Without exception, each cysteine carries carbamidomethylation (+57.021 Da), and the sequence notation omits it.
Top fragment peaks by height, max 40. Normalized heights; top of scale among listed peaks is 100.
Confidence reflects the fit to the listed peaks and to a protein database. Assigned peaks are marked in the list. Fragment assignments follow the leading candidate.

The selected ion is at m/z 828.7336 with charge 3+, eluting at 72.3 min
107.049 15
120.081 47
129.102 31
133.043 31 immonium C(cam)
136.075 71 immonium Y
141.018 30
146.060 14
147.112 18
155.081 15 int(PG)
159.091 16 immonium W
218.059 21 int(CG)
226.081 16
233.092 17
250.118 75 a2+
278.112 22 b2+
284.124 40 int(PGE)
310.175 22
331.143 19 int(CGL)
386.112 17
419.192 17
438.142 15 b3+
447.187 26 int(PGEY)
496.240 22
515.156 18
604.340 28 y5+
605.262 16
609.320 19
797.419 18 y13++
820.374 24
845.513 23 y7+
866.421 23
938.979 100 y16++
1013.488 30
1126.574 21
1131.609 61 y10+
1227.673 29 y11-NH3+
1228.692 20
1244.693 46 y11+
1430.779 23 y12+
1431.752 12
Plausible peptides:
1) NYCGLPGEYWLGNDKISQLTR | 90%
Modified residues: only the fixed ones
Chemical formula: C110H166N30O34S
Precursor error: -4.6 ppm
Intensity explained: 60%
Source protein: Fibrinogen beta chain (FGB, P02675)
Taxon: Homo sapiens
Observed mass: 2483.179 Da
Residues the ladder does not order: N1-Y2, G4-L5, P6-E8, G12-D14, K15-I16, S17-R21

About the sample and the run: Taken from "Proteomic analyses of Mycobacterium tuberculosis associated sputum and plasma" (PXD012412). Organisms in this study: Mycobacterium tuberculosis and Homo sapiens. Conditions of this sample: extract: FASP tryptic digest. Proteins were digested with trypsin. Spectra from Q Exactive, fragmentation method HCD.